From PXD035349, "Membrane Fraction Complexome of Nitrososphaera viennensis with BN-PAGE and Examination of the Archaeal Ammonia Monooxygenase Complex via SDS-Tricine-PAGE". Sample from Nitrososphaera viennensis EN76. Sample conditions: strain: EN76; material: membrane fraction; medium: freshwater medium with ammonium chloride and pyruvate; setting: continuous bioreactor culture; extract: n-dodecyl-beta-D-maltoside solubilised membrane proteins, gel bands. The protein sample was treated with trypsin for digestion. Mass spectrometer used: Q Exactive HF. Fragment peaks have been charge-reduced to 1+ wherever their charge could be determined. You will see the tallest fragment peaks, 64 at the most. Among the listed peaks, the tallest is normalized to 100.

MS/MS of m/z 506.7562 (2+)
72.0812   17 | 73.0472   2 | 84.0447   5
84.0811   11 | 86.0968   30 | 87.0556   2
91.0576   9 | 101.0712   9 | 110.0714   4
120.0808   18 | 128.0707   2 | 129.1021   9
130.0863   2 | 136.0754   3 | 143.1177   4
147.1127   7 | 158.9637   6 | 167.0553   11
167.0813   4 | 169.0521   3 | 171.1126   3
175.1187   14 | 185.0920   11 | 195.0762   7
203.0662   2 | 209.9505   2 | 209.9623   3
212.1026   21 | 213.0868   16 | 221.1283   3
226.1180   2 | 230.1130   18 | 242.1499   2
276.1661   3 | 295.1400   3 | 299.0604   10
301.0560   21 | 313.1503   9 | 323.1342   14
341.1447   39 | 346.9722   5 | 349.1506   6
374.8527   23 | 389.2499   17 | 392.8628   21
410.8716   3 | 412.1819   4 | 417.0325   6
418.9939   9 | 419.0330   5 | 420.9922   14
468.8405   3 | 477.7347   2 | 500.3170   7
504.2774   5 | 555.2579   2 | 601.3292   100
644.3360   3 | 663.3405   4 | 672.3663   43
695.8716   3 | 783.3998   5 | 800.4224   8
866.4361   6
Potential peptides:
  [Delta:H(2)C(2)]-EGQAPDLTR (0.75)
  something else (0.25)
Ion assignments:
immonium E-H2O 84.0447
immonium L/I 86.0968
immonium Q 101.0712
a1 128.0707
y1 175.1187
a2 185.0920
b2-H2O 195.0762
b2 213.0868
y2 276.1661
a3 313.1503
b3-H2O 323.1342
b3 341.1447
y3 389.2499
b4 412.1819
y4 504.2774
y5 601.3292
y6 672.3663
y7-NH3 783.3998
y7 800.4224